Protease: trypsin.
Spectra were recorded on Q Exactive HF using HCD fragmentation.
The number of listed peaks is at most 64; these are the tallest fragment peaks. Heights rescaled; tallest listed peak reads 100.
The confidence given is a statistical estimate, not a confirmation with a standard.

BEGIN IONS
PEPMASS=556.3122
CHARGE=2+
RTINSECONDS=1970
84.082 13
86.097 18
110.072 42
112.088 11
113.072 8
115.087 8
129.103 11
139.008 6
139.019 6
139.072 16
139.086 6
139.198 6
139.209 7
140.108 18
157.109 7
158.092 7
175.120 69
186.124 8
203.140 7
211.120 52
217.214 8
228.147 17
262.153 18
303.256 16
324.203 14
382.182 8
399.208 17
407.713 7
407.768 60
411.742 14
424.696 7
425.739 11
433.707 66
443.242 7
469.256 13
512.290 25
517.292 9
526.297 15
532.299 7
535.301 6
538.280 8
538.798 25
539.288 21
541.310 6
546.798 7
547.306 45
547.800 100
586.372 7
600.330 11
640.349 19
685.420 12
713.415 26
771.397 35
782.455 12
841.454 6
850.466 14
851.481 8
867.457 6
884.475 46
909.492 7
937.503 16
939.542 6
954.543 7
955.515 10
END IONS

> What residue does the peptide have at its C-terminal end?
That is arginine (R).

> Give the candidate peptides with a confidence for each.
1) ARIMQIHSR (prob. 99%)

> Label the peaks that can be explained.
mz,ion
175.120,y(1)
262.153,y(2)
399.208,y(3)
512.290,y(4)
640.349,y(5)
771.397,y(6)
884.475,y(7)
228.147,b(2)
600.330,b(5)
713.415,b(6)
850.466,b(7)
425.739,b(7)^2
937.503,b(8)
469.256,b(8)^2
157.109,y(1)-H2O
158.092,y(1)-NH3
382.182,y(3)-NH3
867.457,y(7)-NH3
211.120,b(2)-NH3
324.203,b(3)-NH3
685.420,a(6)
547.306,parent-H2O^2
547.800,parent-NH3^2
86.097,imm L/I
110.072,imm H
112.088,imm R-NH3

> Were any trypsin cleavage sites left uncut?
Yes, 1: after R2.

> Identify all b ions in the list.
b2, b5, b6, b7 and b8.